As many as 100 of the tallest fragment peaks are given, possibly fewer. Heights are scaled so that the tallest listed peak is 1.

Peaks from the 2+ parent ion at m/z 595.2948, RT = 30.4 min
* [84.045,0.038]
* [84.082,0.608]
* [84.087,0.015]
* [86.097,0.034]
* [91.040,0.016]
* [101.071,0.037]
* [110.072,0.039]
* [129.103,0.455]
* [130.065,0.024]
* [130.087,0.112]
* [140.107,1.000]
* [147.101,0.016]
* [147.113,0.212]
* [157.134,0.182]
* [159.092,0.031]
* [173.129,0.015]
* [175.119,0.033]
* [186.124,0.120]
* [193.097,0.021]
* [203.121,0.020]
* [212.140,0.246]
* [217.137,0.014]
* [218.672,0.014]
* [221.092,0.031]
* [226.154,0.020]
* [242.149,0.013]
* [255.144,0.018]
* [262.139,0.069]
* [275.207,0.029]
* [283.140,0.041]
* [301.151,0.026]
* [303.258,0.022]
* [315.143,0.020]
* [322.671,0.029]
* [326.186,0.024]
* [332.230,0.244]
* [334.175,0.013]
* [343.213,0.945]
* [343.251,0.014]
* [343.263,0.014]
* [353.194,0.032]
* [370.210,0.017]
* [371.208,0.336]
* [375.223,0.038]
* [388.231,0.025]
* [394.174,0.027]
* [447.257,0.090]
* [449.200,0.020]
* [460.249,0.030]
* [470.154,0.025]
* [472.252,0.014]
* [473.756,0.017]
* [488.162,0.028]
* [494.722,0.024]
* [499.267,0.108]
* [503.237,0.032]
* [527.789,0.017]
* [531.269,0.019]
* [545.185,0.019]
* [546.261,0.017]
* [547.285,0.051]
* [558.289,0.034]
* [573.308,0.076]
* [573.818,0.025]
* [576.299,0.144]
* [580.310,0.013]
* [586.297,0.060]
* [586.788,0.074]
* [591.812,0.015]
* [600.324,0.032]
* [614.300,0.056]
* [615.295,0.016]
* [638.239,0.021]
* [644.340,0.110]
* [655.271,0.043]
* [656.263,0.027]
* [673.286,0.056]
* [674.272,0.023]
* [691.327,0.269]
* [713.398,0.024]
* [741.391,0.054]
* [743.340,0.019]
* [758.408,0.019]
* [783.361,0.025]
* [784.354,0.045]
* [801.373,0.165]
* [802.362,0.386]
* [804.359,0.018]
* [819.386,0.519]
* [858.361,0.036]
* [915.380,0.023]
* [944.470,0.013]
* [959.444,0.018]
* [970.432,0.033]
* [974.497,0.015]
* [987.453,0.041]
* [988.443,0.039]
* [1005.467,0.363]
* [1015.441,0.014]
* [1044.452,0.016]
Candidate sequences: {"K[Propionyl]WQDEDGKK": 0.90}
PTMs: propionylation on K1 | Molecular formula: C52H80N14O18 | Monoisotopic mass: 1188.5775 Da | Backbone bonds with an ion: 8 of 8 | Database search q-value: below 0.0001 | Order not shown by the fragments: none
Fragment ions:
84.045 imm(E-18)
84.082 imm(K-17)
101.071 imm(Q)
129.103 y1-18
130.087 y1-17
147.113 y1
157.134 a1
159.092 imm(W)
186.124 internal-GK
275.207 y2
301.151 internal-DGK
315.143 internal-WQ
332.230 y3
343.213 a2
353.194 b2-18
371.208 b2
447.257 y4
488.162 internal-QDED
494.722 y8-17^2
499.267 b3
503.237 y8^2
558.289 y5-18
576.299 y5
586.297 prec-18^2
586.788 prec-17^2
614.300 b4
691.327 y6
743.340 b5
801.373 y7-18
802.362 y7-17
819.386 y7
858.361 b6
915.380 b7
987.453 y8-18
988.443 y8-17
1005.467 y8

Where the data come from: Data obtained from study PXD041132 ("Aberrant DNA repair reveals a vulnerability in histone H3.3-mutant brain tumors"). The biological material was derived from Homo sapiens. Recorded for this sample: strain: U2OS; material: cells (histone gel bands from total extract). Digestion protease: trypsin. The mass spectrometer used was Q Exactive HF, with HCD as the fragmentation method.